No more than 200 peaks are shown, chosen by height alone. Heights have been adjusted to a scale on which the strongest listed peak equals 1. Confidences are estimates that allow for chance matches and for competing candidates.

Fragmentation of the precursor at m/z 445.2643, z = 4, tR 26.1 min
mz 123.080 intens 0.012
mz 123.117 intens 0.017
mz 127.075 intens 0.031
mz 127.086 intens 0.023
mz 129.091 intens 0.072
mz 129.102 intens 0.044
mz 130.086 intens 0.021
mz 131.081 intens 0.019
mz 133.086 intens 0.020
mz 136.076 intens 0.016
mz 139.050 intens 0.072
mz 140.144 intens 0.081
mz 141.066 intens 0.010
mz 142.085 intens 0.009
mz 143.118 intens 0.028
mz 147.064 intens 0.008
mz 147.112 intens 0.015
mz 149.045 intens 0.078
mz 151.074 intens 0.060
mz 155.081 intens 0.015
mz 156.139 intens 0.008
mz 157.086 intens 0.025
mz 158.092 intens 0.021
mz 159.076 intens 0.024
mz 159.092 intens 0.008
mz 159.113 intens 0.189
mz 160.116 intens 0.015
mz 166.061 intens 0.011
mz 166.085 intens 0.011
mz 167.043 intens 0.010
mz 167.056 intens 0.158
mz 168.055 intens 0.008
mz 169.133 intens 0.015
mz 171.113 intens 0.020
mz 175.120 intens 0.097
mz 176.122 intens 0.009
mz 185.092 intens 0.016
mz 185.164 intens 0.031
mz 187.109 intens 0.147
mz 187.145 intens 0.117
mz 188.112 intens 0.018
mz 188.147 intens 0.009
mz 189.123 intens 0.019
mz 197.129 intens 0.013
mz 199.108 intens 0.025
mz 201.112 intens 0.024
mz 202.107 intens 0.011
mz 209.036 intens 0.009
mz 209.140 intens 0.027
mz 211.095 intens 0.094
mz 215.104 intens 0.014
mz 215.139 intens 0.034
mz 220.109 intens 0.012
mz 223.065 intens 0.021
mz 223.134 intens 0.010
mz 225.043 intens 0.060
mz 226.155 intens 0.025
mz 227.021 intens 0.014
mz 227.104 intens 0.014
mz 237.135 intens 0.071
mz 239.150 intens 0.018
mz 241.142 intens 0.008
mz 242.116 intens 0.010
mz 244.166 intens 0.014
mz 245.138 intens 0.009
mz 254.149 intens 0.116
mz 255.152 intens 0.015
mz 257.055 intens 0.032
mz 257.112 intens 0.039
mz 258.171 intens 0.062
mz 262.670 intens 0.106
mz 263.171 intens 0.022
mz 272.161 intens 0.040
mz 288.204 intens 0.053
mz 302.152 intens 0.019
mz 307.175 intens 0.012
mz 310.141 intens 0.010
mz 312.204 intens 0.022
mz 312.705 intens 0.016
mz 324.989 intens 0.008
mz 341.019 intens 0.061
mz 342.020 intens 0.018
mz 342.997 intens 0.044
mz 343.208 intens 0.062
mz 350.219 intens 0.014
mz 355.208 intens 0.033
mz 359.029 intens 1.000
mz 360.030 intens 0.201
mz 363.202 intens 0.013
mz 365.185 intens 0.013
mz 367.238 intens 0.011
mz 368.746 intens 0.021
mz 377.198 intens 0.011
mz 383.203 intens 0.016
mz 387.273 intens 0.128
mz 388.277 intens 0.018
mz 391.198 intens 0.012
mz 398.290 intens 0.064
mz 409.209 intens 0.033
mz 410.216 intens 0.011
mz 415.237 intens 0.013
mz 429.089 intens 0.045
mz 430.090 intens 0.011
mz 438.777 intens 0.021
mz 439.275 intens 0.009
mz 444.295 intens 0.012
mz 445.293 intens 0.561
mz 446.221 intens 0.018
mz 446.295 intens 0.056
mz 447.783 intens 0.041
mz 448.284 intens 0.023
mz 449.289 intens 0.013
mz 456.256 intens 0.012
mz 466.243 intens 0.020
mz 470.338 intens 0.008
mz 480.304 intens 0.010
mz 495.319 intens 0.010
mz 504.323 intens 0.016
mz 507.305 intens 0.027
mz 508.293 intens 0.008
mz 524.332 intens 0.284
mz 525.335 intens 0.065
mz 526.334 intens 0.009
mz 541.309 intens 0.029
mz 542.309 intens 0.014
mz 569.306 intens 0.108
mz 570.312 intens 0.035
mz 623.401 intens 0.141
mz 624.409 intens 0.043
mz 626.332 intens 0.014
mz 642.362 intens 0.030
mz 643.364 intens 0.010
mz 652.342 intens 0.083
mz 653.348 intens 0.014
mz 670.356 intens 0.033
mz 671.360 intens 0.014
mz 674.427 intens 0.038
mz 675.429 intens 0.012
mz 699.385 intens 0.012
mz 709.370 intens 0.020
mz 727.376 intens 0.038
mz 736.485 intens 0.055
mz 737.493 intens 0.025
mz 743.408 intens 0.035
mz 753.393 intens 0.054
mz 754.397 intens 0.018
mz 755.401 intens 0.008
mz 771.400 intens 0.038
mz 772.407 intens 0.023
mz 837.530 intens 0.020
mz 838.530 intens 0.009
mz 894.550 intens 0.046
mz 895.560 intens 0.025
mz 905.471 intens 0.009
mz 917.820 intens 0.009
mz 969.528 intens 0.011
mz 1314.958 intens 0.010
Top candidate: SVRPETTLGTLVHVLR
Probability correct: 99%
Modifications: none; Precursor mass error: +4.0 ppm; Intensity explained: 37%; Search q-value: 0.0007; Taxon: Nitrospira moscoviensis; Residues the ladder does not order: S1-V2, P4-E5
Fragment annotation: 158.092 [y_1-NH3], 159.113 [a_2], 160.116 [a_2 iso1], 175.120 [y_1], 176.122 [y_1 iso1], 187.109 [b_2], 188.112 [b_2 iso1], 254.149 [int TLG-H2O], 255.152 [int TLG-H2O iso1], 262.670 [y_4++], 263.171 [y_4++ iso1], 272.161 [int TLG], 288.204 [y_2], 312.204 [y_5++], 312.705 [y_5++ iso1], 343.208 [b_3], 350.219 [int LVH], 368.746 [y_6++], 377.198 [b_7-H2O++], 383.203 [int RPE], 387.273 [y_3], 388.277 [y_3 iso1], 438.777 [y_8-H2O++], 439.275 [y_8-H2O++ iso1], 447.783 [y_8++], 448.284 [y_8++ iso1], 449.289 [int LVHV], 495.319 [y_9-H2O++], 504.323 [y_9++], 507.305 [y_4-NH3], 524.332 [y_4], 525.335 [y_4 iso1], 526.334 [y_4 iso2], 541.309 [a_5], 542.309 [a_5 iso1], 569.306 [b_5], 570.312 [b_5 iso1], 623.401 [y_5], 624.409 [y_5 iso1], 642.362 [a_6], 643.364 [a_6 iso1], 652.342 [b_6-H2O], 653.348 [b_6-H2O iso1], 670.356 [b_6], 671.360 [b_6 iso1], 736.485 [y_6], 737.493 [y_6 iso1], 743.408 [a_7], 753.393 [b_7-H2O], 754.397 [b_7-H2O iso1], 755.401 [b_7-H2O iso2], 771.400 [b_7], 772.407 [b_7 iso1], 837.530 [y_7], 838.530 [y_7 iso1], 894.550 [y_8], 895.560 [y_8 iso1]

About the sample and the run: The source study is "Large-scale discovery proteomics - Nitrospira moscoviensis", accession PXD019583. Organism(s): Nitrospira moscoviensis. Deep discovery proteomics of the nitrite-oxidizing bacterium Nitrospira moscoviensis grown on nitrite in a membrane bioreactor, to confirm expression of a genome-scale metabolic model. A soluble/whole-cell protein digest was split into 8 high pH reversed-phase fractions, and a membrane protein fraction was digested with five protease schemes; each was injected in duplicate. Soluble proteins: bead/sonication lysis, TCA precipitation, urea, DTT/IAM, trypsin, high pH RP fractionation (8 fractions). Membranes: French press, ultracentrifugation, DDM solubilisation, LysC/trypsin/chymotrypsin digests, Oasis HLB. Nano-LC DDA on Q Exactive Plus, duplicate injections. Recorded for this sample: strain: M-1; genome: NZ_CP011801.1; material: cells; medium: NOB mineral salts medium with nitrite; setting: membrane bioreactor, steady state; extract: membrane protein fraction (DDM solubilised). Proteins were subjected to digestion with trypsin.